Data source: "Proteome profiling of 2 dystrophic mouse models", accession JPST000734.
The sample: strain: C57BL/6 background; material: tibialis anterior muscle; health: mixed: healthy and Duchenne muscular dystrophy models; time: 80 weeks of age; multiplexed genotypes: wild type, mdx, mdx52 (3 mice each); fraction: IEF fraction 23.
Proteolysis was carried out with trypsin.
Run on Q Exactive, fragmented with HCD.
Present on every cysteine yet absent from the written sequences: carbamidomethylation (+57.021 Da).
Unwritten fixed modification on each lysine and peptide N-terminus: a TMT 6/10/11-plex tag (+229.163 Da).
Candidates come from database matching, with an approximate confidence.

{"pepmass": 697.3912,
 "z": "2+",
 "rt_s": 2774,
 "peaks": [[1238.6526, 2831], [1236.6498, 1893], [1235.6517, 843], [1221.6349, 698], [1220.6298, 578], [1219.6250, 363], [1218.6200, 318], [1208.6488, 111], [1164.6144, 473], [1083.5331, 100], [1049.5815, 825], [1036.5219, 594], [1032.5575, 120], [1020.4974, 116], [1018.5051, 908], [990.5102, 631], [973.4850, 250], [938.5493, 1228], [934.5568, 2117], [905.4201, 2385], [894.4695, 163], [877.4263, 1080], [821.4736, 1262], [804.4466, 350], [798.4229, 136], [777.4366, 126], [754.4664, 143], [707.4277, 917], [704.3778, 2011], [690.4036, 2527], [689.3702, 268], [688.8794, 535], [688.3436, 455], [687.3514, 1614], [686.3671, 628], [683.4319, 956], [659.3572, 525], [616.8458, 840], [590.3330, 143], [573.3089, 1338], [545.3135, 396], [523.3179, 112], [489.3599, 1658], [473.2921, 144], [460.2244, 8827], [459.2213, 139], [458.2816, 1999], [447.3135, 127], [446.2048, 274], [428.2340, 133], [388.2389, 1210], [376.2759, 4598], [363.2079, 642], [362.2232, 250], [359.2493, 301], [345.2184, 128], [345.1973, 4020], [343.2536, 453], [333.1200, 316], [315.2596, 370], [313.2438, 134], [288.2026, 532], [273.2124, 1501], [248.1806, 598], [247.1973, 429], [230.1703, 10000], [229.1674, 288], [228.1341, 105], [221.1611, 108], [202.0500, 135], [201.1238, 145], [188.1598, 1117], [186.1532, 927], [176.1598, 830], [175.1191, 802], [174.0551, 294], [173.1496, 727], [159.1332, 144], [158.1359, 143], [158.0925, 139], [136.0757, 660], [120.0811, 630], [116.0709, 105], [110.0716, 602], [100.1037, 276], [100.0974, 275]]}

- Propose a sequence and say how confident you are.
  DDLNW(+31.99)LK (0.90)

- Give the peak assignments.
  228.1341: int LN | 230.1703: intact tag | 333.1200: int NW(+31.99) | 345.1973: b1 | 359.2493: y1-NH3 | 376.2759: y1 | 446.2048: int LNW(+31.99) | 460.2244: b2 | 489.3599: y2 | 545.3135: a3 | 573.3089: b3 | 659.3572: a4 | 687.3514: b4 | 688.8794: parent-NH3²⁺ | 690.4036: y3-NH3 | 707.4277: y3 | 804.4466: y4-NH3 | 821.4736: y4 | 877.4263: a5 | 905.4201: b5 | 934.5568: y5 | 990.5102: a6 | 1018.5051: b6 | 1032.5575: y6-NH3 | 1049.5815: y6

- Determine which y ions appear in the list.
  y1, y2, y3, y4, y5 and y6.